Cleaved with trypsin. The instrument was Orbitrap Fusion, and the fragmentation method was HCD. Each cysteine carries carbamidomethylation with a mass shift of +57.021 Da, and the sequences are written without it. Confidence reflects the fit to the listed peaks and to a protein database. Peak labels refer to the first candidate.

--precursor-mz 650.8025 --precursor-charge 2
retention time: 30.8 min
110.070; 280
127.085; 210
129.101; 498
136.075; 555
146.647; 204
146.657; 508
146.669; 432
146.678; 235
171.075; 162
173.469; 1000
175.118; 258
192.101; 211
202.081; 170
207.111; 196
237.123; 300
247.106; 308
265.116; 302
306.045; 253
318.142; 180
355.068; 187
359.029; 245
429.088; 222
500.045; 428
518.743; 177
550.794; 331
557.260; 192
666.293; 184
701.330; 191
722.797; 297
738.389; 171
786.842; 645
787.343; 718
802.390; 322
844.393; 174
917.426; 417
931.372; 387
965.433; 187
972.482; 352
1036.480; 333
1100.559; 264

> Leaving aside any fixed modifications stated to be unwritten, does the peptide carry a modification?
Yes, report oxidation on M6.

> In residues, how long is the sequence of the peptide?
10 residues in total.

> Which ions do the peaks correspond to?
110.070 = immonium H; 136.075 = immonium Y; 175.118 = y1; 237.123 = a2; 247.106 = b2-H2O; 265.116 = b2; 318.142 = b3-H2O; 518.743 = y8++; 701.330 = y5; 802.390 = y6; 965.433 = y7; 972.482 = y8-CH4SO; 1036.480 = y8

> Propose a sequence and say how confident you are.
YTAYTM(+15.99)EHLR 0.99

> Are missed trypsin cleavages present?
No site was missed.

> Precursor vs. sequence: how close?
Calculation gives m/z 650.8032, hence an error of -1.0 ppm.